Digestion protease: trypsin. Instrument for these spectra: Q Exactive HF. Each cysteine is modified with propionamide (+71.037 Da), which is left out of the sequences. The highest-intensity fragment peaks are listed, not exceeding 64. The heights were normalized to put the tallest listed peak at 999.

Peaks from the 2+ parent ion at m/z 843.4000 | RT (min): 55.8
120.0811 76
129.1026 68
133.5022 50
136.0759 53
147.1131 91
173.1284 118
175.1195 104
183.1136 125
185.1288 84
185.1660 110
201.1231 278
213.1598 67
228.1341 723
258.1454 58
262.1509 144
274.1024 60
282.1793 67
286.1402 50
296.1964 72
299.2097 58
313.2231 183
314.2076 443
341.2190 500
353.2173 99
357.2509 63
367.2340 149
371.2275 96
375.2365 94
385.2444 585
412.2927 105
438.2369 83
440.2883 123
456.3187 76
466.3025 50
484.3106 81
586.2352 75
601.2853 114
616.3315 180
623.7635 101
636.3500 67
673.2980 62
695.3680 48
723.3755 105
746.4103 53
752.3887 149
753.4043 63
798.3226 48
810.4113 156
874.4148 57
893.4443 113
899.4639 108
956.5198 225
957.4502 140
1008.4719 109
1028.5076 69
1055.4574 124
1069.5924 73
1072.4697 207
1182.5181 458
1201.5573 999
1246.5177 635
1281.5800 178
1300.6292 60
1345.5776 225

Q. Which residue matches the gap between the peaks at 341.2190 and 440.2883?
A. The distance between the peaks is 99.0693, which fits the residue mass of valine (V), 99.0684.

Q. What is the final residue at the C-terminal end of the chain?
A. The residue is arginine (R).

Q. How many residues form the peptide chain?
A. It has 15 residues.

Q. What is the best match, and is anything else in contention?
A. GAVLVCDM[Oxidation]SSNFLSR
Confidence: confident

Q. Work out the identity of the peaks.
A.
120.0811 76 imm. F
129.1026 68 ?
133.5022 50 ?
136.0759 53 ?
147.1131 91 ?
173.1284 118 ?
175.1195 104 y1
183.1136 125 ?
185.1288 84 ?
185.1660 110 ?
201.1231 278 ?
213.1598 67 ?
228.1341 723 b3
258.1454 58 ?
262.1509 144 y2
274.1024 60 ?
282.1793 67 ?
286.1402 50 ?
296.1964 72 ?
299.2097 58 ?
313.2231 183 a4
314.2076 443 ?
341.2190 500 b4
353.2173 99 ?
357.2509 63 ?
367.2340 149 ?
371.2275 96 ?
375.2365 94 y3
385.2444 585 ?
412.2927 105 a5
438.2369 83 ?
440.2883 123 b5
456.3187 76 ?
466.3025 50 ?
484.3106 81 ?
586.2352 75 ?
601.2853 114 ?
616.3315 180 ?
623.7635 101 y10^2+
636.3500 67 y5
673.2980 62 y11^2+
695.3680 48 ?
723.3755 105 y6
746.4103 53 ?
752.3887 149 ?
753.4043 63 ?
798.3226 48 ?
810.4113 156 y7
874.4148 57 ?
893.4443 113 y8-CH4SO
899.4639 108 ?
956.5198 225 ?
957.4502 140 y8
1008.4719 109 y9-CH4SO
1028.5076 69 ?
1055.4574 124 y9-NH3
1069.5924 73 ?
1072.4697 207 y9
1182.5181 458 y10-CH4SO
1201.5573 999 ?
1246.5177 635 y10
1281.5800 178 ?
1300.6292 60 ?
1345.5776 225 y11

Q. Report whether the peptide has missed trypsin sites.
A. No, none.

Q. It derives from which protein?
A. Phosphoserine aminotransferase (PSAT1, A0A3S5ZPF7), residues 238 to 252.

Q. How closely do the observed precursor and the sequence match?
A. The m/z should be 843.4029 in theory, so the error is -3.5 ppm.

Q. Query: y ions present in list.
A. y1, y2, y3, y5, y6, y7, y8, y9, y10 and y11.